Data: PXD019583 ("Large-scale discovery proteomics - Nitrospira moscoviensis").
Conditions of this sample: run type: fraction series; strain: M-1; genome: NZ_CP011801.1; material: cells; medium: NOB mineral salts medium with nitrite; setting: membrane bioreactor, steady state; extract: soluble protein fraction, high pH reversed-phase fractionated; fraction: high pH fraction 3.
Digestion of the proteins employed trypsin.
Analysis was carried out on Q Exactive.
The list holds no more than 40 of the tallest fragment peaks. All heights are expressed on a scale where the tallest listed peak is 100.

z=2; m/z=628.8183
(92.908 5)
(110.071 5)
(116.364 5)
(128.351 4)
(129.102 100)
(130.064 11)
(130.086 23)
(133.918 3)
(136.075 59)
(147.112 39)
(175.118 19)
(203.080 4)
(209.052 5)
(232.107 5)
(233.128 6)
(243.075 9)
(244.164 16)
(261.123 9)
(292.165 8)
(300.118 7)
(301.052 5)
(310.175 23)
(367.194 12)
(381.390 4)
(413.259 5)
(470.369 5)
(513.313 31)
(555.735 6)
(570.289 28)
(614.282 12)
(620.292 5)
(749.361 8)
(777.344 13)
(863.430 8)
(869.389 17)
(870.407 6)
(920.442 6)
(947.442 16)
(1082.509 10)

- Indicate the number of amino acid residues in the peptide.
  It has 10 residues.

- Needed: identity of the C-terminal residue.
  The residue is lysine (K).

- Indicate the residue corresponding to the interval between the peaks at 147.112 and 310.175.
  The residue matching the gap of 163.063 is tyrosine (Y), residue mass 163.063.

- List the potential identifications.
  - REEAQYLGYK - probable, 90%

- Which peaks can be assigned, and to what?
  - 129.102: y1-18
- 130.086: y1-17
- 136.075: imm. Y
- 147.112: y1
- 292.165: y2-18
- 310.175: y2
- 367.194: y3
- 614.282: b5
- 620.292: precursor-17^2+
- 777.344: b6
- 947.442: b8
- 1082.509: y9-18

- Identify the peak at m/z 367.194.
  The ion observed at m/z 367.194 is y3. It represents the last 3 residues (GYK), charge 1+.

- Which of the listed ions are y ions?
  y1, y2 and y3.

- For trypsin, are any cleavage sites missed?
  The enzyme failed to cut after R1, giving a count of 1.